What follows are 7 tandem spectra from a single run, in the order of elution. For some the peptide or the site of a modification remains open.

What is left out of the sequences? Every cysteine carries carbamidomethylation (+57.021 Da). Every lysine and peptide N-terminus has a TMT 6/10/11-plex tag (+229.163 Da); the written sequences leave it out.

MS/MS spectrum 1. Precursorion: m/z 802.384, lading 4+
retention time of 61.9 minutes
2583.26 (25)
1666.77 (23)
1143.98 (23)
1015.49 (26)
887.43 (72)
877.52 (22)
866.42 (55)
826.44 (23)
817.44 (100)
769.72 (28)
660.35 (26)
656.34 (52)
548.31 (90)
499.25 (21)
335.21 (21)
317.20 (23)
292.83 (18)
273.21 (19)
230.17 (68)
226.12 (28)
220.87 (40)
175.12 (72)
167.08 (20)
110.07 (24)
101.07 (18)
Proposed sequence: SPSQQRLS[Phospho]PQGQQPVS[Phospho]PQSGSPQQQR (likely); or SPS[Phospho]QQRLSPQGQQPVS[Phospho]PQSGSPQQQR (unlikely)
Same sequence; the site is what is uncertain.
Protein match: Synapsin-3 (Syn3, Q8JZP2)
Observed mass: 3205.507 Da
Matched peaks (best match):
2583.26 (25) "n/a"
1666.77 (23) "n/a"
1143.98 (23) "n/a"
1015.49 (26) "y(9)"
887.43 (72) "y(8)"
877.52 (22) "n/a"
866.42 (55) "b(13)^2"
826.44 (23) "n/a"
817.44 (100) "b(13)-98^2"
769.72 (28) "n/a"
660.35 (26) "n/a"
656.34 (52) "y(5)"
548.31 (90) "b(8)-98^2"
499.25 (21) "y(9)-18^2"
335.21 (21) "n/a"
317.20 (23) "b(1)"
292.83 (18) "n/a"
273.21 (19) "n/a"
230.17 (68) "intact tag"
226.12 (28) "internal PQ"
220.87 (40) "n/a"
175.12 (72) "y(1)"
167.08 (20) "n/a"
110.07 (24) "n/a"
101.07 (18) "Imm-Q"

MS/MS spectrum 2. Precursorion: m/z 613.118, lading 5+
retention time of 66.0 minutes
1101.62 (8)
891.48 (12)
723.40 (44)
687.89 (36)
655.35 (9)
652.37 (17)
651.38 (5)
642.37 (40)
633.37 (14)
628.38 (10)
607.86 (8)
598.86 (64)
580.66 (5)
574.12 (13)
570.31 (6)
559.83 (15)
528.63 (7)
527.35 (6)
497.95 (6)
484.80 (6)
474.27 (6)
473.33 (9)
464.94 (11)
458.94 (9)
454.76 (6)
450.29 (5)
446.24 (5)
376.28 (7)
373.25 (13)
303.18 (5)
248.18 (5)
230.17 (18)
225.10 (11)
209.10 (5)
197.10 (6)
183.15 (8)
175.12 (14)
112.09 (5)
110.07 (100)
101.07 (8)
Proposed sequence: GTKPGS[Phospho]LDSHAAGQPLPRPSVS[Phospho]QR (possible); or GTKPGS[Phospho]LDSHAAGQPLPRPS[Phospho]VSQR (unlikely); or GTKPGSLDS[Phospho]HAAGQPLPRPSVS[Phospho]QR (unlikely); or GTKPGSLDS[Phospho]HAAGQPLPRPS[Phospho]VSQR (unlikely)
Same sequence; the site is what is uncertain.
Observed mass: 3060.554 Da
Matched peaks (best match):
1101.62 (8) "n/a"
891.48 (12) "n/a"
723.40 (44) "y(14)-98^2"
687.89 (36) "y(13)-98^2"
655.35 (9) "y(6)-98"
652.37 (17) "y(12)-98^2"
651.38 (5) "n/a"
642.37 (40) "b(9)-98^2"
633.37 (14) "n/a"
628.38 (10) "n/a"
607.86 (8) "n/a"
598.86 (64) "b(8)-98^2"
580.66 (5) "n/a"
574.12 (13) "n/a"
570.31 (6) "n/a"
559.83 (15) "y(10)-98^2"
528.63 (7) "n/a"
527.35 (6) "n/a"
497.95 (6) "n/a"
484.80 (6) "b(6)-98^2"
474.27 (6) "n/a"
473.33 (9) "n/a"
464.94 (11) "n/a"
458.94 (9) "n/a"
454.76 (6) "y(8)-98^2"
450.29 (5) "b(5)^2"
446.24 (5) "n/a"
376.28 (7) "n/a"
373.25 (13) "b(3)^2"
303.18 (5) "y(2)"
248.18 (5) "n/a"
230.17 (18) "intact tag"
225.10 (11) "internal SH"
209.10 (5) "internal HA"
197.10 (6) "internal SH-28"
183.15 (8) "n/a"
175.12 (14) "y(1)"
112.09 (5) "Imm-R-17"
110.07 (100) "Imm-H"
101.07 (8) "Imm-Q"

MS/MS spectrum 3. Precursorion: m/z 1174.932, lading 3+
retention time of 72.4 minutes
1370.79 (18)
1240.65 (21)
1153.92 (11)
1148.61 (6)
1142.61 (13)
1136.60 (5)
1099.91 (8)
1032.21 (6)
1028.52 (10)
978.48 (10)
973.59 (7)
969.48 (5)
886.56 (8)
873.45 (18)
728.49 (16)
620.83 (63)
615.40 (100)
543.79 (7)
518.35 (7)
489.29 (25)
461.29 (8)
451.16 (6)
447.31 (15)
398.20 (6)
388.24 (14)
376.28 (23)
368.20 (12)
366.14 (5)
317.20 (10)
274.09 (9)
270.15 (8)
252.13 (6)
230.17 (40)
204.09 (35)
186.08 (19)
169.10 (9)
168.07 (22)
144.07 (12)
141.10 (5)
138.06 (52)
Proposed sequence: SATPATDGRAT[Phospho]PATEESTVPATQSSALPAAK (confident)
Chemical formula: C140[13C]8H247N38[15N]2O56P
Calculated mass: 3521.7656 Da
Protein match: CaM kinase-like vesicle-associated protein (Camkv, Q3UHL1)
Observed mass: 3521.774 Da
Order not fixed by the main ion series: P4-D7, G8-R9, A10-V19, P20-Q23, S25-A26
Matched peaks:
1370.79 (18) "y(12)"
1240.65 (21) "b(11)-98"
1153.92 (11) "n/a"
1148.61 (6) "n/a"
1142.61 (13) "n/a"
1136.60 (5) "n/a"
1099.91 (8) "n/a"
1032.21 (6) "n/a"
1028.52 (10) "n/a"
978.48 (10) "b(18)-98^2"
973.59 (7) "y(8)"
969.48 (5) "n/a"
886.56 (8) "y(7)"
873.45 (18) "b(7)"
728.49 (16) "y(5)"
620.83 (63) "b(11)-98^2"
615.40 (100) "y(4)"
543.79 (7) "b(9)^2"
518.35 (7) "y(3)"
489.29 (25) "b(3)"
461.29 (8) "a(3)"
451.16 (6) "internal T[Phospho]PAT"
447.31 (15) "y(2)"
398.20 (6) "internal PATQ"
388.24 (14) "b(2)"
376.28 (23) "y(1)"
368.20 (12) "n/a"
366.14 (5) "n/a"
317.20 (10) "b(1)"
274.09 (9) "n/a"
270.15 (8) "internal ATP"
252.13 (6) "internal ATP-18"
230.17 (40) "intact tag"
204.09 (35) "n/a"
186.08 (19) "n/a"
169.10 (9) "internal PA"
168.07 (22) "n/a"
144.07 (12) "n/a"
141.10 (5) "internal PA-28"
138.06 (52) "n/a"

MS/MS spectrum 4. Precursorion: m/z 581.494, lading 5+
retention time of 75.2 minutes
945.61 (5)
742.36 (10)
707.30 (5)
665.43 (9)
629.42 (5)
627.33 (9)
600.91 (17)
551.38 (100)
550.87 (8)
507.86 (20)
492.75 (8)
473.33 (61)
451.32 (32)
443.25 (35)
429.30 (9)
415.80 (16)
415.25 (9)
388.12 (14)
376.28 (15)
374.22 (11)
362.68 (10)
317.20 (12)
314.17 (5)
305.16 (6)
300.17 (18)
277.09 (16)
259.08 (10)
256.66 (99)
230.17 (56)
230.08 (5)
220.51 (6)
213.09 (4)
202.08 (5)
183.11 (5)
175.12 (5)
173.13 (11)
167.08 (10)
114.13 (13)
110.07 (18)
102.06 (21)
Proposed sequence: SGS[Phospho]PSDNSGAEEM[Oxidation]EVSLAKPK (confident)
Chemical formula: C110[13C]12H203N27[15N]3O46PS
Calculated mass: 2902.4240 Da
Protein match: RAC-alpha serine/threonine-protein kinase (Akt1, P31750)
Observed mass: 2902.434 Da
Order not fixed by the main ion series: S3-M13
Matched peaks:
945.61 (5) "n/a"
742.36 (10) "b(6)-98"
707.30 (5) "b(5)-18"
665.43 (9) "y(8)^2"
629.42 (5) "internal SLAK"
627.33 (9) "b(5)-98"
600.91 (17) "y(7)^2"
551.38 (100) "y(6)^2"
550.87 (8) "n/a"
507.86 (20) "y(5)^2"
492.75 (8) "n/a"
473.33 (61) "y(2)"
451.32 (32) "y(4)^2"
443.25 (35) "b(3)-98"
429.30 (9) "internal AK"
415.80 (16) "y(3)^2"
415.25 (9) "n/a"
388.12 (14) "n/a"
376.28 (15) "y(1)"
374.22 (11) "b(2)"
362.68 (10) "n/a"
317.20 (12) "b(1)"
314.17 (5) "n/a"
305.16 (6) "n/a"
300.17 (18) "n/a"
277.09 (16) "internal EM[Oxidation]"
259.08 (10) "internal EM[Oxidation]-18"
256.66 (99) "n/a"
230.17 (56) "intact tag"
230.08 (5) "internal DN"
220.51 (6) "n/a"
213.09 (4) "n/a"
202.08 (5) "internal NS"
183.11 (5) "n/a"
175.12 (5) "n/a"
173.13 (11) "n/a"
167.08 (10) "n/a"
114.13 (13) "n/a"
110.07 (18) "n/a"
102.06 (21) "Imm-E"

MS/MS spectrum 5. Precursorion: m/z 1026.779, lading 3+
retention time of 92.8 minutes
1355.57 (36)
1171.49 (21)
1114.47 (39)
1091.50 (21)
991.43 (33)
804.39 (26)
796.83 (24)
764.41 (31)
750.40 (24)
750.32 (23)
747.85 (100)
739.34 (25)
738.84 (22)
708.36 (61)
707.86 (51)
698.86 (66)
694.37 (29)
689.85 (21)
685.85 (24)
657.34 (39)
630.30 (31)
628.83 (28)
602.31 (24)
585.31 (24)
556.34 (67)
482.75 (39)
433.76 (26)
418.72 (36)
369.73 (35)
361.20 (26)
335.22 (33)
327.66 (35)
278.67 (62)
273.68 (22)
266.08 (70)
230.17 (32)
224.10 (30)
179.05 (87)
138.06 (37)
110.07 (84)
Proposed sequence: SRT[Phospho]LS[Phospho]QSSESGTLPSGPPGHTMEVSC (possible); or S[Phospho]RTLS[Phospho]QSSESGTLPSGPPGHTMEVSC (unlikely)
Same sequence; the site is what is uncertain.
Protein match: Protein NDRG2 (Ndrg2, Q9QYG0)
Observed mass: 3077.315 Da
Matched peaks (best match):
1355.57 (36) "y(13)"
1171.49 (21) "y(11)"
1114.47 (39) "y(10)"
1091.50 (21) "n/a"
991.43 (33) "n/a"
804.39 (26) "n/a"
796.83 (24) "b(12)-18^2"
764.41 (31) "n/a"
750.40 (24) "n/a"
750.32 (23) "n/a"
747.85 (100) "n/a"
739.34 (25) "n/a"
738.84 (22) "n/a"
708.36 (61) "n/a"
707.86 (51) "n/a"
698.86 (66) "n/a"
694.37 (29) "n/a"
689.85 (21) "n/a"
685.85 (24) "n/a"
657.34 (39) "n/a"
630.30 (31) "n/a"
628.83 (28) "n/a"
602.31 (24) "n/a"
585.31 (24) "n/a"
556.34 (67) "b(3)-98"
482.75 (39) "b(6)-98^2"
433.76 (26) "n/a"
418.72 (36) "b(5)-98^2"
369.73 (35) "n/a"
361.20 (26) "n/a"
335.22 (33) "b(4)-98^2"
327.66 (35) "b(3)^2"
278.67 (62) "b(3)-98^2"
273.68 (22) "n/a"
266.08 (70) "y(2)"
230.17 (32) "intact tag"
224.10 (30) "n/a"
179.05 (87) "y(1)"
138.06 (37) "n/a"
110.07 (84) "Imm-H"

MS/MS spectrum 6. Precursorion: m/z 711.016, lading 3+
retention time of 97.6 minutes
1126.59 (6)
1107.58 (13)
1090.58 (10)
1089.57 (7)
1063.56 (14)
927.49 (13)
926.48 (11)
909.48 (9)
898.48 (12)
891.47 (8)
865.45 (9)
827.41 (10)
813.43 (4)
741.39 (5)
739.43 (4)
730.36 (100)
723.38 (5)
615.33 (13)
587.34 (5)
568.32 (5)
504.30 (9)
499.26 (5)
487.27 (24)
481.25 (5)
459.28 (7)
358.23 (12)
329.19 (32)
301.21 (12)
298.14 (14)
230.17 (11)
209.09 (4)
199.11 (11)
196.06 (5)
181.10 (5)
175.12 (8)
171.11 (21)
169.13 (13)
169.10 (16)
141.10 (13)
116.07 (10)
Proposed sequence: AGEQDPVPTPAELTS[Phospho]PGR (likely); or AGEQDPVPT[Phospho]PAELTSPGR (unlikely); or AGEQDPVPTPAELT[Phospho]SPGR (unlikely)
Same sequence; the site is what is uncertain.
Protein match: Sorbin and SH3 domain-containing protein 1 (Sorbs1, Q62417)
Observed mass: 2130.026 Da
Matched peaks (best match):
1126.59 (6) "n/a"
1107.58 (13) "y(11)-98"
1090.58 (10) "n/a"
1089.57 (7) "n/a"
1063.56 (14) "n/a"
927.49 (13) "n/a"
926.48 (11) "b(7)"
909.48 (9) "y(9)-98"
898.48 (12) "a(7)"
891.47 (8) "n/a"
865.45 (9) "n/a"
827.41 (10) "b(6)"
813.43 (4) "n/a"
741.39 (5) "y(7)-98"
739.43 (4) "n/a"
730.36 (100) "b(5)"
723.38 (5) "n/a"
615.33 (13) "b(4)"
587.34 (5) "a(4)"
568.32 (5) "n/a"
504.30 (9) "n/a"
499.26 (5) "y(5)-98"
487.27 (24) "b(3)"
481.25 (5) "n/a"
459.28 (7) "a(3)"
358.23 (12) "b(2)"
329.19 (32) "y(3)"
301.21 (12) "b(1)"
298.14 (14) "internal PAE"
230.17 (11) "intact tag"
209.09 (4) "n/a"
199.11 (11) "internal PT"
196.06 (5) "n/a"
181.10 (5) "internal PT-18"
175.12 (8) "y(1)"
171.11 (21) "internal PT-28"
169.13 (13) "n/a"
169.10 (16) "internal PA"
141.10 (13) "internal PA-28"
116.07 (10) "n/a"

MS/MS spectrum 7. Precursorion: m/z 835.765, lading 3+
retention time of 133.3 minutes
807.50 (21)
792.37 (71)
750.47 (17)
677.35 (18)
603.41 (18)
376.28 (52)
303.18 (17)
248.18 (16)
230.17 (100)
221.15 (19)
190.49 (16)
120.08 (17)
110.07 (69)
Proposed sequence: FNGEDVDTIS[Phospho]PTLGFNIK (possible); or FNGEDVDT[Phospho]ISPTLGFNIK (unlikely); or FNGEDVDTISPT[Phospho]LGFNIK (unlikely)
Same sequence; the site is what is uncertain.
Protein match: ADP-ribosylation factor-like protein 2 (Arl2, Q9D0J4)
Observed mass: 2504.273 Da
Matched peaks (best match):
807.50 (21) "y(5)"
792.37 (71) "b(5)"
750.47 (17) "y(4)"
677.35 (18) "b(4)"
603.41 (18) "y(3)"
376.28 (52) "y(1)"
303.18 (17) "n/a"
248.18 (16) "n/a"
230.17 (100) "intact tag"
221.15 (19) "n/a"
190.49 (16) "n/a"
120.08 (17) "Imm-F"
110.07 (69) "n/a"

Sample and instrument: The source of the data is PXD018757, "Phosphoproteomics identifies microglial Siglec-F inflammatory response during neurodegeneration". Sample source (organism): Mus musculus. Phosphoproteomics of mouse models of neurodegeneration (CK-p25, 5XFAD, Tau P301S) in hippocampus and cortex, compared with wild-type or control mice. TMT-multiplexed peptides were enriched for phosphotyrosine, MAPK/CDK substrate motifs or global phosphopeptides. Recorded for this sample: method: TMT labelled, phosphopeptide enrichment, LC-MS/MS. Proteins were subjected to digestion with trypsin. Peptide fragmentation: HCD.